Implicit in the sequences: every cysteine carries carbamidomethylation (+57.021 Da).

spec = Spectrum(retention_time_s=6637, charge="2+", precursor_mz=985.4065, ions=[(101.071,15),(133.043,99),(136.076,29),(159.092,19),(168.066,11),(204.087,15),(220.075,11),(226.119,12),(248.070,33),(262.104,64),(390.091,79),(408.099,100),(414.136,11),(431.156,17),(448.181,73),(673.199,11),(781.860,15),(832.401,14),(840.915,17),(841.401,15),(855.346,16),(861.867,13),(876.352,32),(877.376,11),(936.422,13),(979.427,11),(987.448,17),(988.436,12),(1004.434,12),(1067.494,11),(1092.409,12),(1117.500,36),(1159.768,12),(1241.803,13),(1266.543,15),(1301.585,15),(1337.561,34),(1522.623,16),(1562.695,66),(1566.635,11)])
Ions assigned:
m/z 262.10: y(2)+ +NQ[Deamidated]
m/z 448.18: y(3)+ +W
m/z 876.35: y(6)+ +HYQ
m/z 1117.50: y(8)+ +LQ
m/z 1562.70: y(12)+
m/z 781.86: y(12)++
m/z 861.87: y(13)++ +C
m/z 248.07: b(2)+ +CS
m/z 408.10: b(3)+ +C
m/z 1522.62: b(12)+
m/z 431.16: y(3)-NH3+
m/z 390.09: b(3)-H2O+
m/z 673.20: b(6)-NH3+
m/z 133.04: a(1)+
m/z 220.08: a(2)+
m/z 226.12: int PQ
m/z 101.07: imm. Q
m/z 136.08: imm. Y
m/z 159.09: imm. W
Proposed peptide: CSCPQGYLQHYQWNQ[Deamidated]
P(correct): 0.60
Competing matches: CSCPQGYLQHYQWN[Deamidated]Q (prob. 0.40)
Source protein: Fibrillin-1 (FBN1, P35555)
Location: 2590-2604
Organism: Homo sapiens
Precursor neutral mass: 1968.798 Da

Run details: The specimen is from Homo sapiens. Peptides were fragmented with HCD.